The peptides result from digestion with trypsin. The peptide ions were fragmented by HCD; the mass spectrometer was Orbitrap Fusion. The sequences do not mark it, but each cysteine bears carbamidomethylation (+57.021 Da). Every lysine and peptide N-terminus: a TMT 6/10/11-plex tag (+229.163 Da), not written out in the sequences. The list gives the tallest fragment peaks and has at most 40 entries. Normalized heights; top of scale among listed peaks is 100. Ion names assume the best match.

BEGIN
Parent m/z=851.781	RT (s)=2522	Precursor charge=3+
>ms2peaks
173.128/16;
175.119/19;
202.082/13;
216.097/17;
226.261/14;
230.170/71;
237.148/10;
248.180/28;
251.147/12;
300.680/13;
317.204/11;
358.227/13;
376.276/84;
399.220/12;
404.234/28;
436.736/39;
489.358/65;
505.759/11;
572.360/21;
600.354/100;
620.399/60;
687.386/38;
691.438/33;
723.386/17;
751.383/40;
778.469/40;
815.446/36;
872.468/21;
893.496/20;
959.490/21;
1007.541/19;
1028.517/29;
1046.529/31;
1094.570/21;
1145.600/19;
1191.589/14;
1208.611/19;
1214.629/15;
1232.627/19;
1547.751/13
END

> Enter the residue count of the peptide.
Residues: 21.

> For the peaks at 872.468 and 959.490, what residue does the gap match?
Peak-to-peak difference 87.022; matches serine (S), residue mass 87.032.

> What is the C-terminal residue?
The residue is lysine (K).

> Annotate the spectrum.
376.276 [y1+] | 489.358 [y2+] | 620.399 [y3+] | 691.438 [y4+] | 778.469 [y5+] | 893.496 [y6+] | 1007.541 [y7+] | 1094.570 [y8+] | 1208.611 [y9+] | 317.204 [b1+] | 404.234 [b2+] | 600.354 [b4+] | 687.386 [b5+] | 815.446 [b6+] | 872.468 [b7+] | 959.490 [b8+] | 1046.529 [b9+] | 1145.600 [b10+] | 1232.627 [b11+] | 1191.589 [y9-NH3+] | 1028.517 [b9-H2O+] | 1214.629 [b11-H2O+] | 572.360 [a4+] | 202.082 [internal NS] | 216.097 [internal SQ] | 230.170 [cleaved tag]

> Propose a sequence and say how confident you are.
1) SSPVSQGSSVSLNSNDSAMLK - 99%

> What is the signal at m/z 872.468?
Peak m/z 872.468 -> b7+: the first 7 residues (SSPVSQG), charge 1+.

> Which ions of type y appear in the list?
y1, y2, y3, y4, y5, y6, y7, y8 and y9.